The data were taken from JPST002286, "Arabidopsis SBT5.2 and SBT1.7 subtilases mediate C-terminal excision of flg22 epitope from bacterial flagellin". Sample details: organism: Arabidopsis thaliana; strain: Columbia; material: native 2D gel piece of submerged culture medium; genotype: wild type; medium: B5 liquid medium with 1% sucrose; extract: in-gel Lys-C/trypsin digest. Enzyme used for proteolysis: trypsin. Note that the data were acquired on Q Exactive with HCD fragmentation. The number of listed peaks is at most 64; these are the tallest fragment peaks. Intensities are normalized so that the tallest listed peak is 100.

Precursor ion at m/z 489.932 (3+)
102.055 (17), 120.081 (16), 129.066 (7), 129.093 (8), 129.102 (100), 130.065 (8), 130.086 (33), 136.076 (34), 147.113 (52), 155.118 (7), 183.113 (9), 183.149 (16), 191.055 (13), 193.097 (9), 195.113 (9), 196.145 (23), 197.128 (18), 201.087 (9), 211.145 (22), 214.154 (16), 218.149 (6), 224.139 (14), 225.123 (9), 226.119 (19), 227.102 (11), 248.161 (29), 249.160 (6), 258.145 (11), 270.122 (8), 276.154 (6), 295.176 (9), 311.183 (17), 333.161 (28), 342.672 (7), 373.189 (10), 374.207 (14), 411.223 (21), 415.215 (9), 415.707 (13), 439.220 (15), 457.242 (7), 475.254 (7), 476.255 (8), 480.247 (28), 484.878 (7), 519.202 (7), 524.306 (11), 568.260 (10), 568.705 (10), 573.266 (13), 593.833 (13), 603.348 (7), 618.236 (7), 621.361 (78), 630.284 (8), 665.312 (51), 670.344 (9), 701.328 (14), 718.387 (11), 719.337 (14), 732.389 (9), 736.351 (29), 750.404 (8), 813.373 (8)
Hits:
1. KAEFNKEPLYTK [99%]
Modifications: none
Molecular formula: C68H106N16O20
Explained intensity: 49%
Backbone bonds with an ion: 8 of 11
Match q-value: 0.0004
Order not shown by the fragments: A2-F4, N5-K6
Peak labels:
102.055 17 E immonium
120.081 16 F immonium
129.066 7 ?
129.093 8 ?
129.102 100 y1-H2O
130.065 8 ?
130.086 33 y1-NH3
136.076 34 Y immonium
147.113 52 y1
155.118 7 ?
183.113 9 b2-NH3
183.149 16 ?
191.055 13 ?
193.097 9 ?
195.113 9 ?
196.145 23 ?
197.128 18 ?
201.087 9 ?
211.145 22 ?
214.154 16 ?
218.149 6 ?
224.139 14 ?
225.123 9 ?
226.119 19 ?
227.102 11 ?
248.161 29 y2
249.160 6 ?
258.145 11 ?
270.122 8 ?
276.154 6 ?
295.176 9 ?
311.183 17 y5++
333.161 28 ?
342.672 7 ?
373.189 10 ?
374.207 14 int. PLY
411.223 21 y3
415.215 9 b7-H2O++
415.707 13 b7-NH3++
439.220 15 ?
457.242 7 ?
475.254 7 int. PLYT
476.255 8 b4
480.247 28 ?
484.878 7 ?
519.202 7 ?
524.306 11 y4
568.260 10 ?
568.705 10 ?
573.266 13 b5-NH3
593.833 13 ?
603.348 7 y5-H2O
618.236 7 ?
621.361 78 y5
630.284 8 ?
665.312 51 ?
670.344 9 y11++
701.328 14 ?
718.387 11 b6
719.337 14 ?
732.389 9 y6-H2O
736.351 29 ?
750.404 8 y6
813.373 8 ?
Apparently also in the isolation window: QLAPEYEK [z=2] - y2 276.154, y3 439.220, y4 568.260, y5 665.312, y6 736.351